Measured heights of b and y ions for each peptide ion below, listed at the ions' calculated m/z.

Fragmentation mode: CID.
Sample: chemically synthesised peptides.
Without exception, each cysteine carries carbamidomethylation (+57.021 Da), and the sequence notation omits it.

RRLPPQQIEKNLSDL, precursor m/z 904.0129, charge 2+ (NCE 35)
- 426.294;10 (b3)
- 559.825;30 (b9(2+))
- 623.873;40 (b10(2+))
- 680.894;20 (b11(2+))
- 689.383;40 (y6)
- 737.436;20 (b12(2+))
- 780.952;30 (b13(2+))
- 838.466;999 (b14(2+))
- 1118.643;40 (b9)
- 1381.732;30 (y12)

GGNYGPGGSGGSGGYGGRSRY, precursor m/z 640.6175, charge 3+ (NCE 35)
- 229.093;30 (b3)
- 348.183;10 (y6(2+))
- 392.156;80 (b4)
- 449.178;130 (b5)
- 530.252;20 (y10(2+))
- 546.231;20 (b6)
- 558.763;30 (y11(2+))
- 587.273;110 (y12(2+))
- 603.252;100 (b7)
- 630.789;20 (y13(2+))
- 659.300;100 (y14(2+))
- 660.274;100 (b8)
- 687.811;50 (y15(2+))
- 736.337;999 (y16(2+))
- 747.306;10 (b9)
- 764.848;869 (y17(2+))
- 846.380;250 (y18(2+))

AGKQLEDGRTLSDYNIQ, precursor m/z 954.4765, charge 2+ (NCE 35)
- 385.219;30 (b4)
- 498.303;30 (b5)
- 537.267;40 (y4)
- 627.346;30 (b6)
- 686.347;50 (b13(2+))
- 739.326;20 (y6)
- 742.373;160 (b7)
- 767.878;40 (b14(2+))
- 799.394;20 (b8)
- 824.900;360 (b15(2+))
- 826.400;50 (y14(2+))
- 881.442;999 (b16(2+))
- 890.447;90 (y15(2+))
- 918.958;20 (y16(2+))
- 1056.543;20 (b10)
- 1109.559;10 (y9)
- 1166.580;240 (y10)
- 1169.627;120 (b11)
- 1256.659;40 (b12)
- 1281.607;80 (y11)
- 1371.686;210 (b13)
- 1410.650;70 (y12)
- 1523.734;40 (y13)
- 1534.750;60 (b14)
- 1648.792;30 (b15)
- 1651.792;20 (y14)
- 1761.877;20 (b16)

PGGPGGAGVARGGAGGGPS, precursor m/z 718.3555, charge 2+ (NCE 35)
- 203.103;60 (y2)
- 212.103;50 (b3)
- 260.124;40 (y3)
- 309.156;10 (b4)
- 317.146;40 (y4)
- 358.178;10 (y9(2+))
- 366.177;90 (b5)
- 374.167;90 (y5)
- 423.199;130 (b6)
- 439.236;70 (b11(2+))
- 445.204;70 (y6)
- 471.741;40 (y12(2+))
- 494.236;230 (b7)
- 496.257;70 (b13(2+))
- 502.226;110 (y7)
- 507.260;20 (y13(2+))
- 531.776;100 (b14(2+))
- 535.771;60 (y14(2+))
- 551.257;110 (b8)
- 559.247;240 (y8)
- 560.286;100 (b15(2+))
- 564.281;30 (y15(2+))
- 588.797;290 (b16(2+))
- 612.808;420 (y16(2+))
- 617.308;410 (b17(2+))
- 641.318;879 (y17(2+))
- 650.326;200 (b9)
- 665.834;519 (b18(2+))
- 669.829;420 (y18(2+))
- 786.385;719 (y10)
- 877.464;260 (b11)
- 885.454;210 (y11)
- 934.485;70 (b12)
- 942.475;999 (y12)
- 991.507;160 (b13)
- 1013.512;260 (y13)
- 1062.544;190 (b14)
- 1070.534;180 (y14)
- 1119.565;50 (b15)
- 1127.555;90 (y15)
- 1176.587;80 (b16)
- 1224.608;50 (y16)
- 1233.608;160 (b17)
- 1281.629;40 (y17)
- 1338.651;20 (y18)

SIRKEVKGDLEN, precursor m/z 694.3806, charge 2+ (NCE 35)
- 262.103;50 (y2)
- 357.224;30 (b3)
- 375.187;10 (y3)
- 421.266;20 (b7(2+))
- 485.319;40 (b4)
- 507.291;50 (b9(2+))
- 547.236;20 (y5)
- 563.833;140 (b10(2+))
- 594.323;10 (y10(2+))
- 614.362;140 (b5)
- 628.354;999 (b11(2+))
- 650.865;10 (y11(2+))
- 675.331;80 (y6)
- 713.430;90 (b6)
- 774.399;40 (y7)
- 841.525;180 (b7)
- 898.547;30 (b8)
- 903.442;10 (y8)
- 1013.574;120 (b9)
- 1031.537;30 (y9)
- 1126.658;150 (b10)
- 1255.700;190 (b11)

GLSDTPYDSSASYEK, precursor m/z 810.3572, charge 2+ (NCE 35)
- 258.145;20 (b3)
- 276.155;30 (y2)
- 373.172;20 (b4)
- 439.219;70 (y3)
- 474.219;250 (b5)
- 525.225;10 (y9(2+))
- 526.251;110 (y4)
- 573.751;90 (y10(2+))
- 597.288;60 (y5)
- 624.275;90 (y11(2+))
- 684.320;60 (y6)
- 725.304;150 (y13(2+))
- 734.336;30 (b7)
- 771.352;130 (y7)
- 781.846;30 (y14(2+))
- 849.362;60 (b8)
- 886.379;100 (y8)
- 936.395;20 (b9)
- 1023.427;20 (b10)
- 1049.442;50 (y9)
- 1094.464;50 (b11)
- 1146.495;999 (y10)
- 1181.496;40 (b12)
- 1247.543;110 (y11)
- 1344.559;50 (b13)
- 1362.570;40 (y12)
- 1449.602;30 (y13)
- 1473.602;40 (b14)

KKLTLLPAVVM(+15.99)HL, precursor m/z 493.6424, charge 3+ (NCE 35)
- 269.161;20 (y2)
- 307.670;20 (y5(2+))
- 349.252;150 (b6(2+))
- 370.281;10 (b3)
- 391.715;999 (y7(2+))
- 397.779;60 (b7(2+))
- 416.196;30 (y3)
- 433.297;80 (b8(2+))
- 448.257;60 (y8(2+))
- 471.329;40 (b4)
- 482.831;90 (b9(2+))
- 515.265;90 (y4)
- 532.366;40 (b10(2+))
- 584.413;50 (b5)
- 605.883;10 (b11(2+))
- 614.333;90 (y5)
- 674.413;130 (b12(2+))
- 675.913;70 (y12(2+))
- 685.370;50 (y6)
- 697.497;390 (b6)
- 782.423;170 (y7)

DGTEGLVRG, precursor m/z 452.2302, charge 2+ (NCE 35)
- 173.056;40 (b2)
- 232.140;320 (y2)
- 274.103;250 (b3)
- 315.682;10 (y6(2+))
- 331.209;589 (y3)
- 366.206;300 (y7(2+))
- 394.717;50 (y8(2+))
- 403.146;290 (b4)
- 414.714;779 (b8(2+))
- 460.167;20 (b5)
- 501.314;999 (y5)
- 573.251;190 (b6)
- 630.357;539 (y6)
- 672.320;130 (b7)
- 731.405;40 (y7)

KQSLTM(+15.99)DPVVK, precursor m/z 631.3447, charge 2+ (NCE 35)
- 246.181;80 (y2)
- 257.161;20 (b2)
- 344.193;20 (b3)
- 403.210;20 (y7(2+))
- 442.302;999 (y4)
- 457.277;40 (b4)
- 459.223;30 (b8(2+))
- 459.752;10 (y8(2+))
- 503.268;10 (y9(2+))
- 508.758;30 (b9(2+))
- 557.329;270 (y5)
- 558.325;450 (b5)
- 567.297;120 (y10(2+))
- 704.365;50 (y6)
- 705.360;40 (b6)
- 805.412;110 (y7)
- 820.387;829 (b7)
- 918.496;60 (y8)
- 1005.529;230 (y9)
- 1016.508;120 (b9)
- 1115.577;190 (b10)
- 1133.587;120 (y10)

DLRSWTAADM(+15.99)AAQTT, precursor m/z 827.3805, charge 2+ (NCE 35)
- 349.172;60 (y3)
- 385.219;80 (b3)
- 420.209;20 (y4)
- 472.251;20 (b4)
- 491.246;20 (y5)
- 582.261;20 (b10(2+))
- 617.780;80 (b11(2+))
- 638.281;50 (y6)
- 653.298;160 (b12(2+))
- 658.331;190 (b5)
- 713.325;40 (y13(2+))
- 717.328;480 (b13(2+))
- 753.308;150 (y7)
- 759.378;470 (b6)
- 767.851;999 (b14(2+))
- 769.867;30 (y14(2+))
- 830.416;20 (b7)
- 895.383;130 (y9)
- 901.453;330 (b8)
- 996.430;110 (y10)
- 1016.480;110 (b9)
- 1163.515;130 (b10)
- 1182.510;20 (y11)
- 1234.552;160 (b11)
- 1269.542;70 (y12)
- 1305.589;330 (b12)
- 1433.648;140 (b13)

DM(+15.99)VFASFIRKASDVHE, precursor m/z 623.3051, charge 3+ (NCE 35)
- 263.070;250 (b2)
- 285.119;59 (y2)
- 362.138;176 (b3)
- 384.188;309 (y3)
- 471.244;29 (y8(2+))
- 499.215;15 (y4)
- 509.206;59 (b4)
- 527.786;59 (y9(2+))
- 542.268;29 (b9(2+))
- 580.244;206 (b5)
- 586.247;132 (y5)
- 601.320;59 (y10(2+))
- 606.316;29 (b10(2+))
- 641.834;29 (b11(2+))
- 644.836;176 (y11(2+))
- 657.284;73 (y6)
- 667.276;29 (b6)
- 680.354;529 (y12(2+))
- 685.350;73 (b12(2+))
- 742.864;955 (b13(2+))
- 753.889;999 (y13(2+))
- 785.379;73 (y7)
- 792.398;44 (b14(2+))
- 803.423;838 (y14(2+))
- 814.344;15 (b7)
- 860.927;118 (b15(2+))
- 876.941;15 (y15(2+))

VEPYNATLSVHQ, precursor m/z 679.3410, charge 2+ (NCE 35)
- 229.118;20 (b2)
- 284.135;20 (y2)
- 470.236;60 (y4)
- 565.285;999 (y10(2+))
- 583.320;20 (y5)
- 606.306;20 (b11(2+))
- 629.807;10 (y11(2+))
- 684.367;10 (y6)
- 755.405;20 (y7)
- 869.448;30 (y8)
- 888.446;30 (b8)
- 1129.564;90 (y10)
- 1211.605;10 (b11)

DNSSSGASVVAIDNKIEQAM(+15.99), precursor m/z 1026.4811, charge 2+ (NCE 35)
- 365.149;40 (y3)
- 491.173;20 (b5)
- 494.192;40 (y4)
- 548.195;10 (b6)
- 574.784;20 (y10(2+))
- 607.276;50 (y5)
- 619.232;30 (b7)
- 624.319;60 (y11(2+))
- 706.264;30 (b8)
- 717.369;30 (y13(2+))
- 723.347;10 (b15(2+))
- 735.371;110 (y6)
- 752.887;100 (y14(2+))
- 779.889;40 (b16(2+))
- 781.398;40 (y15(2+))
- 805.332;80 (b9)
- 824.914;30 (y16(2+))
- 844.410;30 (b17(2+))
- 849.413;270 (y7)
- 868.430;160 (y17(2+))
- 904.401;170 (b10)
- 908.440;190 (b18(2+))
- 911.946;190 (y18(2+))
- 943.958;579 (b19(2+))
- 964.440;999 (y8)
- 968.968;460 (y19(2+))
- 975.438;150 (b11)
- 1077.525;410 (y9)
- 1088.522;270 (b12)
- 1148.562;829 (y10)
- 1203.549;80 (b13)
- 1247.630;569 (y11)
- 1317.592;40 (b14)
- 1346.698;90 (y12)
- 1433.730;180 (y13)
- 1445.687;50 (b15)
- 1504.768;20 (y14)
- 1558.771;260 (b16)
- 1561.789;60 (y15)
- 1648.821;10 (y16)
- 1687.813;280 (b17)
- 1815.872;160 (b18)
- 1886.909;20 (b19)

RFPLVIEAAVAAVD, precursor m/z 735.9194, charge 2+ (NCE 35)
- 375.187;20 (y4)
- 499.295;50 (b9(2+))
- 548.829;140 (b10(2+))
- 584.348;420 (b11(2+))
- 613.382;40 (b5)
- 619.866;999 (b12(2+))
- 669.401;729 (b13(2+))
- 726.466;40 (b6)
- 926.546;10 (b8)
- 997.583;30 (b9)
- 1096.651;70 (b10)
- 1167.688;40 (b11)
- 1238.726;40 (b12)